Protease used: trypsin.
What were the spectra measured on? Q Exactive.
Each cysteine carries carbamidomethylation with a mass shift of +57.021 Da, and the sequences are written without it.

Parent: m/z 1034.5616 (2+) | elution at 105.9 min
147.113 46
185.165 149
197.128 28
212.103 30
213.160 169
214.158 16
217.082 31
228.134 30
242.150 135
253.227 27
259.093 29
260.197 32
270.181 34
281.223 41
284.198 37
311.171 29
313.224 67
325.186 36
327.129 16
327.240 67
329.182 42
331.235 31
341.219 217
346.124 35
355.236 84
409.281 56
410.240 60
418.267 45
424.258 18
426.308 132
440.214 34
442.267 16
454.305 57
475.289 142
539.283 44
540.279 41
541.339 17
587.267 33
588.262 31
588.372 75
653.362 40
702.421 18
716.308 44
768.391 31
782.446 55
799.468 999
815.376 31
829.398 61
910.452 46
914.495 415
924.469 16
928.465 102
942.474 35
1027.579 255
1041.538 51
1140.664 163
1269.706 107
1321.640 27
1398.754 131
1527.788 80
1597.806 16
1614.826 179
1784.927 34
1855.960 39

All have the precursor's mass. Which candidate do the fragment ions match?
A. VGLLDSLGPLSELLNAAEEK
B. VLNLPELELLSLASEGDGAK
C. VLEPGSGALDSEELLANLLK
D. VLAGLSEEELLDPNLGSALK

The peptide is VLAGLSEEELLDPNLGSALK (D). Ion types: b and y; matched: 2 for A, 3 for B, 4 for C and 24 for D.

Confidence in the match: 0.99
Ion assignments:
ion	m/z
y1 +K	147.113
y2 +L	260.197
y3 +A	331.235
y4 +S	418.267
y5 +G	475.289
y6 +L	588.372
y7 +N	702.421
y8 +P	799.468
y9 +D	914.495
y10 +L	1027.579
y11 +L	1140.664
y12 +E	1269.706
y13 +E	1398.754
y14 +E	1527.788
y15 +S	1614.826
y17 +GL	1784.927
y18 +A	1855.960
b2 +VL	213.160
b3 +A	284.198
b4 +G	341.219
b5 +L	454.305
b6 +S	541.339
b9 +EEE	928.465
b10 +L	1041.538
y3-H2O	313.224
y8-NH3	782.446
y15-NH3	1597.806
b9-H2O	910.452
a2	185.165
a5	426.308
int. PN	212.103
int. SE	217.082
int. NL	228.134
int. LAG	242.150
int. EE	259.093
int. PNL	325.186
int. DPN	327.129
int. AGLS	329.182
int. SEE	346.124
int. LAGL	355.236
int. LDPN	440.214
int. PNLGSA	540.279